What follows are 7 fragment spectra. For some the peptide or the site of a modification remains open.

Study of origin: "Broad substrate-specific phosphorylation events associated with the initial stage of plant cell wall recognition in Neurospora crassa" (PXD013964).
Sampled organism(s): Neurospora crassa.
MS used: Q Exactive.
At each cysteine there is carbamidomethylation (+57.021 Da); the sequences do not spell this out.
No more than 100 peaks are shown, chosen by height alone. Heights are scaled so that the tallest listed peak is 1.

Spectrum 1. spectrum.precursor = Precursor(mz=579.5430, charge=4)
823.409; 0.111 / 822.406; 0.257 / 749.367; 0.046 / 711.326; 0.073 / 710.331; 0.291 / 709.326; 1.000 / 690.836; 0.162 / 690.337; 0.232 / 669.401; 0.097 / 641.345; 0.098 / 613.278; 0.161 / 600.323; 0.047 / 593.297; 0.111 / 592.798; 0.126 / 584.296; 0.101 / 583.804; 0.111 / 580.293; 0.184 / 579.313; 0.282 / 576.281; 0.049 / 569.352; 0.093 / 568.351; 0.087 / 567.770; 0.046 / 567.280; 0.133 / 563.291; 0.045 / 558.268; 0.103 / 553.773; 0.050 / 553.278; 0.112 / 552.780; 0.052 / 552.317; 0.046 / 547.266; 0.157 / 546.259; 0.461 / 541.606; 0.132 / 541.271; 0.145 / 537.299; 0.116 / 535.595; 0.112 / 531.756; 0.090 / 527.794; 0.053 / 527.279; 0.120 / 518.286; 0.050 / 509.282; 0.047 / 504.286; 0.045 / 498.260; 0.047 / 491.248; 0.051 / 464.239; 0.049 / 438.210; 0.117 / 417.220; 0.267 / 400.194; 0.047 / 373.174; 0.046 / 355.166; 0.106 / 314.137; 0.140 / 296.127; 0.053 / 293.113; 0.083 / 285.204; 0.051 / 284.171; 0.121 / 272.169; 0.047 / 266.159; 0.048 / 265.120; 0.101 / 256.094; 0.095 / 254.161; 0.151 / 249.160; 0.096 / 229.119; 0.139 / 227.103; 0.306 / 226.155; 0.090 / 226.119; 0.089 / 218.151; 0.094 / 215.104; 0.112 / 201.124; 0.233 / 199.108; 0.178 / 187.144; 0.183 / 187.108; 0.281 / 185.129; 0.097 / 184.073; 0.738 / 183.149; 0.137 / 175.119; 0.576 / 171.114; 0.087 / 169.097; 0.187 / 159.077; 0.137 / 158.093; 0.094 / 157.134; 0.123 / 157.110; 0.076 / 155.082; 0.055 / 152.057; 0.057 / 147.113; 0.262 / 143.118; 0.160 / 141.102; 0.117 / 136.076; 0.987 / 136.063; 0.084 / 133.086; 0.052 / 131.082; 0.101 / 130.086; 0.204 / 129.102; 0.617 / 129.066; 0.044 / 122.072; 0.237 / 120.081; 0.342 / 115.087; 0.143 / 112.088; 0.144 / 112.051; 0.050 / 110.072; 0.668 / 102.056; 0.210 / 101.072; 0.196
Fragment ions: none made
Top candidate: unassigned

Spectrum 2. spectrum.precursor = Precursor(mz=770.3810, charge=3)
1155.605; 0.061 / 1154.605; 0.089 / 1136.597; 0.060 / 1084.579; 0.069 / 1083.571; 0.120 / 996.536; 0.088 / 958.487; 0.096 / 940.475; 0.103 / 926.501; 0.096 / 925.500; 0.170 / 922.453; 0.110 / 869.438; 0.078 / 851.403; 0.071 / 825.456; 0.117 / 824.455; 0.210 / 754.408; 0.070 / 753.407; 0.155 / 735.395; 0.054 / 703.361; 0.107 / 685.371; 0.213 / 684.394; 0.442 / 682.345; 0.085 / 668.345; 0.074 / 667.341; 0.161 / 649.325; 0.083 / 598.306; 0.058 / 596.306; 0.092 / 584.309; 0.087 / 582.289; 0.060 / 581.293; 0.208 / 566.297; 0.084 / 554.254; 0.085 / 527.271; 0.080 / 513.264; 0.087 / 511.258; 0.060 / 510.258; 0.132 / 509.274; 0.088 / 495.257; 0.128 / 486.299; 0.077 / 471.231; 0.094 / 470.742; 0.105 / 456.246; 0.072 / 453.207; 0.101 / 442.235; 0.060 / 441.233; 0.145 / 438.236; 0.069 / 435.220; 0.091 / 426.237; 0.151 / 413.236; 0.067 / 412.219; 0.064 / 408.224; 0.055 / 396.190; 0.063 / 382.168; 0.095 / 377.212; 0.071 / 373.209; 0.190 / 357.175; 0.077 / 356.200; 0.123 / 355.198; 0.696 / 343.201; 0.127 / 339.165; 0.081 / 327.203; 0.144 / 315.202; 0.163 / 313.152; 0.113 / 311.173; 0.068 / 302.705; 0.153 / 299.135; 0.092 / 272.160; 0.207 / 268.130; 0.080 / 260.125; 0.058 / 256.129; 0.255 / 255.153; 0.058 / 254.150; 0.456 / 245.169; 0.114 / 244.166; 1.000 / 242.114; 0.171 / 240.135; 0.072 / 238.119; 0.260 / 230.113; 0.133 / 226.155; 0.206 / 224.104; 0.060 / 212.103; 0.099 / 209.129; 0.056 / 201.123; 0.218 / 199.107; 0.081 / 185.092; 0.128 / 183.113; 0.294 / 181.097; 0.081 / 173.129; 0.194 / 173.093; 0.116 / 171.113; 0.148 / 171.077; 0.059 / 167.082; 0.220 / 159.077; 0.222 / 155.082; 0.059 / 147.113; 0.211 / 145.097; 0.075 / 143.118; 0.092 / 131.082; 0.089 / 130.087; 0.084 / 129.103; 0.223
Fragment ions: 147.113 y1 +K, 244.166 y2 +P, 373.209 y3 +E, 486.299 y4 +L, 684.394 y6 +PT, 851.403 y7 +S[+79.9663], 201.123 b2 +LS, 272.160 b3 +A, 343.201 b4 +A, 703.361 b8, 958.487 b11 +PSA, 129.103 y1-H2O, 130.087 y1-NH3, 226.155 y2-H2O, 355.198 y3-H2O, 753.407 y7-H3PO4, 377.212 y7-H3PO4 2+, 824.455 y8-H3PO4, 453.207 y8-NH3 2+, 925.500 y9-H3PO4, 996.536 y10-H3PO4, 1083.571 y11-H3PO4, 1154.605 y12-H3PO4, 183.113 b2-H2O, 254.150 b3-H2O, 412.219 b5-H2O, 513.264 b6-H2O, 584.309 b7-H2O, 869.438 b10-H2O, 173.129 a2, 315.202 a4, 131.082 int(SA-CO), 143.118 int(AV-CO), 145.097 int(TA-CO), 155.082 int(TA-H2O), 159.077 int(SA), 167.082 int(PS-H2O), 171.113 int(AV), 173.093 int(TA), 181.097 int(TP-H2O), 185.092 int(PS), 199.107 int(TP), 212.103 int(SAA-H2O), 230.113 int(SAA), 238.119 int(PSA-H2O), 242.114 int(AST-H2O), 256.129 int(PSA), 260.125 int(AST), 357.175 int(ATPS), 426.237 int(PSAVA), 441.233 int(PTLE), 245.169 y2 isotope, 255.153 b3-H2O isotope, 356.200 y3-H2O isotope, 442.235 int(PTLE) isotope, 754.408 y7-H3PO4 isotope, 825.456 y8-H3PO4 isotope, 926.501 y9-H3PO4 isotope, 1084.579 y11-H3PO4 isotope, 1155.605 y12-H3PO4 isotope
Top candidate: LSAASTATPSAVASATAS[+79.9663]PTLEPK [secure, 99%]

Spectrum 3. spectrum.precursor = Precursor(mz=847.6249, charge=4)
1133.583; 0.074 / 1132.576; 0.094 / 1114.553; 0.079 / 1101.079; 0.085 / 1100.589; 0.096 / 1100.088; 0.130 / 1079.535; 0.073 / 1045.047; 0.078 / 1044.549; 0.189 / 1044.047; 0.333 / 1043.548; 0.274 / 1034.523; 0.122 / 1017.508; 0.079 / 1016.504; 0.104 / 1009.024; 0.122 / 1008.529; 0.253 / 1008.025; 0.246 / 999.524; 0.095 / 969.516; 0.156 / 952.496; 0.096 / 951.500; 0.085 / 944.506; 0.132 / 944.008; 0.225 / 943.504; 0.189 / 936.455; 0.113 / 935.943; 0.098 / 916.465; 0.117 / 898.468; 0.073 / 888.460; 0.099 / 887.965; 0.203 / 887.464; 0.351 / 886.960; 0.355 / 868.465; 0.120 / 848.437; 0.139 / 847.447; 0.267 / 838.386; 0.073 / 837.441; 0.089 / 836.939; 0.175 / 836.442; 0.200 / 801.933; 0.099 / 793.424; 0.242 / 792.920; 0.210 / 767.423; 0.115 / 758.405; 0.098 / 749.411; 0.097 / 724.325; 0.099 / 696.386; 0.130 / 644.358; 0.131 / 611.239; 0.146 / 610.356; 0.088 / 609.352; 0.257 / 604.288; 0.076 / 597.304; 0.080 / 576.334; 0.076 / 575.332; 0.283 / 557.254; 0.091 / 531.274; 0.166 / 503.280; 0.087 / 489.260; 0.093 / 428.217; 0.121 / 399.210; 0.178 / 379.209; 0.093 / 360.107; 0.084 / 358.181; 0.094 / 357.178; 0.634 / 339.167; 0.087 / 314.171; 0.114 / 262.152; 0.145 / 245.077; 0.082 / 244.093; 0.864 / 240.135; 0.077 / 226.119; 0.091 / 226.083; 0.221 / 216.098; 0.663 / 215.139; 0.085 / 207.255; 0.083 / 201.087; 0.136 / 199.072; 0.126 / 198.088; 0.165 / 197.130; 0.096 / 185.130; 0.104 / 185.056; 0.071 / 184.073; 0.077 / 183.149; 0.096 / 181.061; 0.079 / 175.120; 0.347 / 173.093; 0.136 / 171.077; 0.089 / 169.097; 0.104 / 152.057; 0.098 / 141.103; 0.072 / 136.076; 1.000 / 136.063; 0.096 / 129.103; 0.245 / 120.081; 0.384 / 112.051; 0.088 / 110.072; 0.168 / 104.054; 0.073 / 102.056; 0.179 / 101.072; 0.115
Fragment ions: none made
Top candidate: unidentified

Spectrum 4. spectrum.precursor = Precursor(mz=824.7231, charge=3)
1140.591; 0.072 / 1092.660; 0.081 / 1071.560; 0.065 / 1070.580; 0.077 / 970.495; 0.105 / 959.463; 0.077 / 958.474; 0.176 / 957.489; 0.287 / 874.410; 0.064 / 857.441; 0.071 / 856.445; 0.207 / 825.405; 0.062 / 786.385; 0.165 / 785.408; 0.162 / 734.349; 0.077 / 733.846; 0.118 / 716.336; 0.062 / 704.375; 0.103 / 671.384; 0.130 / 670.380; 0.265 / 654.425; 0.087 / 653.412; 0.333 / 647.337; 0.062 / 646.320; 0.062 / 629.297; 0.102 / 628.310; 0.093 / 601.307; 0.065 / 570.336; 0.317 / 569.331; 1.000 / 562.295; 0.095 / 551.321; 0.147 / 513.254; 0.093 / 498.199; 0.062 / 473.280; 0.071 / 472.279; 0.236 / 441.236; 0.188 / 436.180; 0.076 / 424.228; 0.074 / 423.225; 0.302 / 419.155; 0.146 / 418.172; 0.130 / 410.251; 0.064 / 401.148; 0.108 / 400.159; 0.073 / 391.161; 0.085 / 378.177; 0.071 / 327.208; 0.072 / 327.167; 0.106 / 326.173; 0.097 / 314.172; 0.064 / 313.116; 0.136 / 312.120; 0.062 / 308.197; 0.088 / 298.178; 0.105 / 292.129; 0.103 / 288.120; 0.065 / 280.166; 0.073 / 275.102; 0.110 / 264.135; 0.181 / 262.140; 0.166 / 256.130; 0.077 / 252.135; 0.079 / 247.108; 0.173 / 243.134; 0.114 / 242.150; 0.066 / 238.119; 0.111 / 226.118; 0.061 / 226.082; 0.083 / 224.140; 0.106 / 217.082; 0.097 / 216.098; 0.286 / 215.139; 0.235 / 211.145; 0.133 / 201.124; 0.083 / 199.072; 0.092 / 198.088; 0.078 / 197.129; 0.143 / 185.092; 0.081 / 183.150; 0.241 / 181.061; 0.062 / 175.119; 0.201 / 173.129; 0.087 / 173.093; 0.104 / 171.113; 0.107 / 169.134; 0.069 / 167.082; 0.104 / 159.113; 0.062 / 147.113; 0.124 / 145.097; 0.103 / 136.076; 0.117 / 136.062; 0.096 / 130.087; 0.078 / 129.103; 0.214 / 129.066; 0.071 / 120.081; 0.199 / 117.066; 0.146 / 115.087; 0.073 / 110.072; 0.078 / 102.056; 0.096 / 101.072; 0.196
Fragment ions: 147.113 y1 +K, 262.140 y2 +D, 472.279 y4 +PL, 569.331 y5 +P, 670.380 y6 +T, 785.408 y7 +D, 856.445 y8 +A, 957.489 y9 +T, 1070.580 y10 +L, 292.129 b2 +QY, 436.180 b4 +GS, 646.320 b6 +PL, 129.103 y1-H2O, 130.087 y1-NH3, 551.321 y5-H2O, 275.102 b2-NH3, 418.172 b4-H2O, 419.155 b4-NH3, 628.310 b6-H2O, 629.297 b6-NH3, 716.336 b7-NH3, 101.072 a1, 264.135 a2, 280.166 int(SPL-H2O), 288.120 int(TAD), 298.178 int(SPL), 308.197 int(PPL), 326.173 int(PLD), 423.225 int(PPLD), 136.076 immonium Y, 424.228 int(PPLD) isotope, 473.280 y4 isotope, 570.336 y5 isotope, 671.384 y6 isotope, 857.441 y8 isotope
Top candidate: QYGSPLSSSS[+79.9663]LSQLTADTPPLDK [outside chance, 30%] / QYGSPLSSSSLS[+79.9663]QLTADTPPLDK [outside chance, 30%] / QYGSPLSSS[+79.9663]SLSQLTADTPPLDK [outside chance, 15%] / QYGSPLSS[+79.9663]SSLSQLTADTPPLDK [outside chance, 10%]

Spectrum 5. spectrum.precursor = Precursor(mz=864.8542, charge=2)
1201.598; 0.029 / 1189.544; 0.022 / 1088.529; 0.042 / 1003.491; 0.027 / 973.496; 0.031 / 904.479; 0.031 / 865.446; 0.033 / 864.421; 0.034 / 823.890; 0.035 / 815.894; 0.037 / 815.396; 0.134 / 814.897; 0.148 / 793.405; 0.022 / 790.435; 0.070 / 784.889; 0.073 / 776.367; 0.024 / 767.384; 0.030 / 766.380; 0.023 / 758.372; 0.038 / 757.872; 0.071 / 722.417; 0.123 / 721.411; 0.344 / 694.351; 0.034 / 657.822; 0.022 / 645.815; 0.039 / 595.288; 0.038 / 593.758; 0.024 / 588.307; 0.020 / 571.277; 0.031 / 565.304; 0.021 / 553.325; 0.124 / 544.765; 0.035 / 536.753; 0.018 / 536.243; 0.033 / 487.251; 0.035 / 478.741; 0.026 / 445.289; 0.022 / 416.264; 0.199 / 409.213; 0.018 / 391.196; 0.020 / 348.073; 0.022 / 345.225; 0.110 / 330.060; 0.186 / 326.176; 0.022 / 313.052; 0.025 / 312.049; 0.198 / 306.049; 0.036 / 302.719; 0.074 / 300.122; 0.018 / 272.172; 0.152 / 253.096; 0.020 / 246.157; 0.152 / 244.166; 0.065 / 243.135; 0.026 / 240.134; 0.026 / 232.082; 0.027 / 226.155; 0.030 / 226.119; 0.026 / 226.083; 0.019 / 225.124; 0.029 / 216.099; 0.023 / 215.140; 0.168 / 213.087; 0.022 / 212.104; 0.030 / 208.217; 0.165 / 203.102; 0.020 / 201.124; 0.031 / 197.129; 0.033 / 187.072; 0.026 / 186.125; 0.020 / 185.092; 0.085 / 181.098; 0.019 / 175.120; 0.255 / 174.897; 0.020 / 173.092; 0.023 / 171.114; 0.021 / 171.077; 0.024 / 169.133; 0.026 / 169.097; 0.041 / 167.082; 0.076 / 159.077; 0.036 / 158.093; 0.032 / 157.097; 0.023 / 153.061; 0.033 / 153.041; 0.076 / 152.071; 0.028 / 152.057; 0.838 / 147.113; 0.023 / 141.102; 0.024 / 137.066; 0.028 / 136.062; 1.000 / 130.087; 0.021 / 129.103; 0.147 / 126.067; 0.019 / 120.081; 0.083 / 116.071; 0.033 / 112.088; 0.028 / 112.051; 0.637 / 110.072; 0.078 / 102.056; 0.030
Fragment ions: 175.120 y1 +R, 246.157 y2 +A, 345.225 y3 +V, 416.264 y4 +A, 553.325 y5 +H, 721.411 y7 +PA, 243.135 b2 +EL, 158.093 y1-NH3, 790.435 y8-H3PO4, 904.479 y9-H3PO4, 536.243 y10-H3PO4 2+, 593.758 y11-H3PO4 2+, 225.124 b2-H2O, 326.176 b3-H2O, 102.056 a1, 215.140 a2, 110.072 immonium H, 112.088 immonium R-NH3, 536.753 y10-H3PO4 2+ isotope, 722.417 y7 isotope
Top candidate: ELTTDS[+79.9663]NS[+79.9663]PAHAVAR [probable, 95%]

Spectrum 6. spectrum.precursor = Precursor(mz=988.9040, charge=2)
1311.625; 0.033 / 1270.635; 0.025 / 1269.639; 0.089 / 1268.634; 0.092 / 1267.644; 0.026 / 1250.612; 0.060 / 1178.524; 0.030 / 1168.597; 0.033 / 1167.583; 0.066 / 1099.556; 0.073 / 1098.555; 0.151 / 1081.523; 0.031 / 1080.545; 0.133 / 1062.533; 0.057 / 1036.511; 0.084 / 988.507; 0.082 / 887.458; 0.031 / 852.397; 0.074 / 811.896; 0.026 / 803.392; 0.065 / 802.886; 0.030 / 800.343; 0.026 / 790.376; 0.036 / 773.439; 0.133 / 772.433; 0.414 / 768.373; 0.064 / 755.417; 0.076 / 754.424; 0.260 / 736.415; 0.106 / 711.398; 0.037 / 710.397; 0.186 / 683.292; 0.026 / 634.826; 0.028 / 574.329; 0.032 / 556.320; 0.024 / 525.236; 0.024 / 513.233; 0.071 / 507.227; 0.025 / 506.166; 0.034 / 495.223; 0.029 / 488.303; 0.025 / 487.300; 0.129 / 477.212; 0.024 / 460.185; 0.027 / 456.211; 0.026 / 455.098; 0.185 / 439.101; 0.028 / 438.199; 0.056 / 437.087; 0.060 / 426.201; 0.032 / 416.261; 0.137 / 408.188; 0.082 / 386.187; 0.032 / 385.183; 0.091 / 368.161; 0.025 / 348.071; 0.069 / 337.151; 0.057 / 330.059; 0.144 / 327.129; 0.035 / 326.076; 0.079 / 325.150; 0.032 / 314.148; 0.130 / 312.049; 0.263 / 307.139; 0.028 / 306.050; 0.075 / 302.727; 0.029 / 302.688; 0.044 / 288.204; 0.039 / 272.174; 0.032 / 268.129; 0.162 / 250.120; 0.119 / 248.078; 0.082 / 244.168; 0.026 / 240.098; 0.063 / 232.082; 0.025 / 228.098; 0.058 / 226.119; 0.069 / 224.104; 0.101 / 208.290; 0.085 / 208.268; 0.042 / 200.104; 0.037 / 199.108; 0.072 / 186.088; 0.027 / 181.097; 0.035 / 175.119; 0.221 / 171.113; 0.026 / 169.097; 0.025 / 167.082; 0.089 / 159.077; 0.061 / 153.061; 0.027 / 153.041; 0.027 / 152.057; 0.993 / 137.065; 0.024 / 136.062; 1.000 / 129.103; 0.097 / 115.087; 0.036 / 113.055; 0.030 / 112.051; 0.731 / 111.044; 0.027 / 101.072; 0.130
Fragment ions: 175.119 y1 +R, 288.204 y2 +I, 416.261 y4 +GA, 487.300 y5 +A, 574.329 y6 +S, 772.433 y8 +PT, 887.458 y9 +D, 1098.555 y11 +PN, 159.077 b2 +TG, 326.076 b3 +S[+79.9663], 556.320 y6-H2O, 754.424 y8-H2O, 1080.545 y11-H2O, 1081.523 y11-NH3, 1167.583 y12-H3PO4, 1268.634 y13-H3PO4, 228.098 b3-H3PO4, 325.150 b4-H3PO4, 426.201 b5-H3PO4, 506.166 b5-H2O, 513.233 b6-H3PO4, 200.104 int(AGA), 327.129 int(PND), 525.236 int(PNDPT), 488.303 y5 isotope, 755.417 y8-H2O isotope, 773.439 y8 isotope, 1099.556 y11 isotope, 1168.597 y12-H3PO4 isotope, 1269.639 y13-H3PO4 isotope, 1270.635 y13-H3PO4 2nd isotope
Top candidate: TGS[+79.9663]PTSTS[+79.9663]PNDPTSAGAIR [probable, 95%]

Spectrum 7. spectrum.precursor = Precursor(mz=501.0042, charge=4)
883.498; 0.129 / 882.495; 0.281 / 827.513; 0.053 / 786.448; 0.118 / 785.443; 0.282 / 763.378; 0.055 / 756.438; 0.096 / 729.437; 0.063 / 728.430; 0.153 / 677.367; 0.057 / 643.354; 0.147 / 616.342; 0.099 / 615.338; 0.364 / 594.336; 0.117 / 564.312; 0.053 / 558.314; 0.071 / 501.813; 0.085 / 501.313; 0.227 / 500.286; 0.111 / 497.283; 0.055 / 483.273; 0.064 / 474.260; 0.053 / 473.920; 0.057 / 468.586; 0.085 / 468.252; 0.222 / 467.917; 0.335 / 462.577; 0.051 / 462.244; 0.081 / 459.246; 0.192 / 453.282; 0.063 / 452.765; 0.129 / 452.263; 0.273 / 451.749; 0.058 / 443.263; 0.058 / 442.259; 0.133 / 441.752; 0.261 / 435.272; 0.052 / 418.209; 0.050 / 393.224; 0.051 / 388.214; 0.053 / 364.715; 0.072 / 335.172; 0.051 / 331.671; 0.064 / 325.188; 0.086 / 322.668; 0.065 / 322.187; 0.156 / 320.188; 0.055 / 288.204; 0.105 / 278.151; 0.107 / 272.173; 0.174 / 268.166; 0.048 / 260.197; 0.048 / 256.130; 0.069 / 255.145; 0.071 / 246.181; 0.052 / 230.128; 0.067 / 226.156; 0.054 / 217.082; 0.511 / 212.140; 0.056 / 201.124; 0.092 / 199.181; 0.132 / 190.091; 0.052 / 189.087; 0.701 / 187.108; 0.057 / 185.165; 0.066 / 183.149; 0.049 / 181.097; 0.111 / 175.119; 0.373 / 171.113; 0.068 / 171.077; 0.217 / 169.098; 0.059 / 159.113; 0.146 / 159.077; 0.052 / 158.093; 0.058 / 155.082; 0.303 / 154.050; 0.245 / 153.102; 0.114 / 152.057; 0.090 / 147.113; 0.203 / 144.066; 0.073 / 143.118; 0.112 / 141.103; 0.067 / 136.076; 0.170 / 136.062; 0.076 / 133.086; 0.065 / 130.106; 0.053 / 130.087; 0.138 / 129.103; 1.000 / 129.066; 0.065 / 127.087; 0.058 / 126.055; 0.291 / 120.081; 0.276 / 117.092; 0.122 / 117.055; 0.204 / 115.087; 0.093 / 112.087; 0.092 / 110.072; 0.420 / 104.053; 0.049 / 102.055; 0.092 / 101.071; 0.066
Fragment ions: 175.119 y1 +R, 322.187 y2 +F, 459.246 y3 +H, 230.128 y3 2+, 558.314 y4 +V, 615.338 y5 +G, 728.430 y6 +L, 364.715 y6 2+, 785.443 y7 +G, 393.224 y7 2+, 882.495 y8 +P, 441.752 y8 2+, 217.082 b2 +SE, 158.093 y1-NH3, 483.273 y9-H2O 2+, 763.378 b16-NH3 2+, 189.087 a2, 256.130 int(PGT), 268.166 int(PGL), 325.188 int(PGLG), 102.055 immonium E, 110.072 immonium H, 112.087 immonium R-NH3, 120.081 immonium F, 190.091 a2 isotope, 442.259 y8 2+ isotope, 616.342 y5 isotope, 729.437 y6 isotope, 786.448 y7 isotope, 883.498 y8 isotope
Top candidate: SEAGIKT[+79.9663]PPGTPGLGVHFR [favoured, 65%] / SEAGIKTPPGT[+79.9663]PGLGVHFR [outside chance, 35%]